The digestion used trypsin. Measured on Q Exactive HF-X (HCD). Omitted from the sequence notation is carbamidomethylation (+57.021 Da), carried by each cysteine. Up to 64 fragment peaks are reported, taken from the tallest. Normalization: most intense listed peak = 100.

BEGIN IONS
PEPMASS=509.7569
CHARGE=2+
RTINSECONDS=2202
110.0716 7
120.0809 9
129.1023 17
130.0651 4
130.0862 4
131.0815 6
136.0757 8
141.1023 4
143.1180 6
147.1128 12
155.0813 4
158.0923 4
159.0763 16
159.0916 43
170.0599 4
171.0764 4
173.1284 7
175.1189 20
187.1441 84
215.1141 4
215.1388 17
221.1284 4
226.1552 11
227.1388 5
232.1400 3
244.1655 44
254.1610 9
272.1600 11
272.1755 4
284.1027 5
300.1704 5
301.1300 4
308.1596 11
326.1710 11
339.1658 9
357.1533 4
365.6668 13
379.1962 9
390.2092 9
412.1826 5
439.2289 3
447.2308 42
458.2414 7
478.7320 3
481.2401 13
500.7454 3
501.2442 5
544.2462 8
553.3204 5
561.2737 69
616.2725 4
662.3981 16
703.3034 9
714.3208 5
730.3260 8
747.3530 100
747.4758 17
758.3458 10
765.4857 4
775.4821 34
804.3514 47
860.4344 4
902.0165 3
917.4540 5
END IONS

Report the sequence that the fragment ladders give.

Precursor record: m/z 509.7569 | charge 2+ | neutral mass 1017.499 Da.

The y series is read from the C-terminus and starts from water plus a proton (19.018):
y1 175.1189: +156.1011 = R
y2 232.1400: +57.0211 = G
y4 390.2092: +158.0692 = a gap that could be A + S, or G + T
y5 447.2308: +57.0216 = G
y6 561.2737: +114.0429 = N
y7 747.3530: +186.0793 = W
y8 860.4344: +113.0814 = L/I
y9 917.4540: +57.0196 = G
Last y ion to whole peptide (MH+): 101.05 = T

b series, read from the N-terminus, starting from a proton (1.007):
b2 159.0763: +158.0690 = a gap that could be A + S, or G + T
b3 272.1600: +113.0837 = L/I
b4 458.2414: +186.0814 = W

Combined: TGLWNG(158.0692 Da)GR. These steps give only the mass of each gap. I and L are not distinguished.

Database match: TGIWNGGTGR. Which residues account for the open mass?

GT accounts for the 158.0692 gap (calc. 158.069).
The whole peptide comes to 1017.499 Da, against 1017.499 measured.

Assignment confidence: very high
Ion assignments: y1 at 175.1189 | y2 at 232.1400 | y4 at 390.2092 | y5 at 447.2308 | y6 at 561.2737 | y7 at 747.3530 | y8 at 860.4344 | y9 at 917.4540 | b2 at 159.0763 | b3 at 272.1600 | b4 at 458.2414 | y1-NH3 at 158.0923 | y2-NH3 at 215.1141 | y6-NH3 at 544.2462 | y7-NH3 at 730.3260 | y7-NH3++ at 365.6668 | a2 at 131.0815 | a3 at 244.1655 | parent-NH3++ at 501.2442 | internal IW-CO at 272.1755 | internal IW at 300.1704 | internal WN at 301.1300 | Imm-W at 159.0916